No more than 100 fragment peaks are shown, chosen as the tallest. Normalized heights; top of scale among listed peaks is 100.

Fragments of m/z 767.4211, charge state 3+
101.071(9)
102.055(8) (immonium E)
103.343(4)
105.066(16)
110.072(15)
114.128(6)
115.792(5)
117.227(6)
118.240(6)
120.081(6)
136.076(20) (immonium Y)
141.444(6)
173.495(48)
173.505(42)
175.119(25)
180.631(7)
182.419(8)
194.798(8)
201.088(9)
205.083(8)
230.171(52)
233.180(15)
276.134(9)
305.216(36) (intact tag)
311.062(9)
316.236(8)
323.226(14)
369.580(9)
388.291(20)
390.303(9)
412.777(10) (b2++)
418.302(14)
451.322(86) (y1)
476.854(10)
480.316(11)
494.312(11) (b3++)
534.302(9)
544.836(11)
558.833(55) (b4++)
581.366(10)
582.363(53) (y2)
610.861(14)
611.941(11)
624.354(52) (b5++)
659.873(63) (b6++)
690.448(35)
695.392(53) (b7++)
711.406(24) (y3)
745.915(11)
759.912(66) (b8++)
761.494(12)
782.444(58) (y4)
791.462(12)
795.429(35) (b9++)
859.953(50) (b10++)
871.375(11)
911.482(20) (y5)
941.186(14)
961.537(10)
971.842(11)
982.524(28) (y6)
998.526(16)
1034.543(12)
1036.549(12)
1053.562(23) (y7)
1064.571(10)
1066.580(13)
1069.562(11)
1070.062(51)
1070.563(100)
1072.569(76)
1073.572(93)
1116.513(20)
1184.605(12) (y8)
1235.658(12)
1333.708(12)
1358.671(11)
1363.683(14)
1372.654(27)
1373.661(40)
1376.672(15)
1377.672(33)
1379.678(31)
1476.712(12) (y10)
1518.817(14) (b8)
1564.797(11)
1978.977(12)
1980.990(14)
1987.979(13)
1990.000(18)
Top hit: (+304.21)-SK(+304.21)YEMAAEAEMK(+304.21)
Certainty: 99%
Monoisotopic mass: 2299.2374 Da
Mass error: +1.8 ppm
Matched intensity: 38%
Backbone bonds with an ion: 10 of 11
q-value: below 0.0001
Organism: Mus musculus
Measured neutral mass: 2299.241 Da
Residues whose order the peaks leave open: S1-K2

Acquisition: The material is from Mus musculus. The sample was digested using trypsin. MS2 spectra: HCD, acquired on Orbitrap Fusion.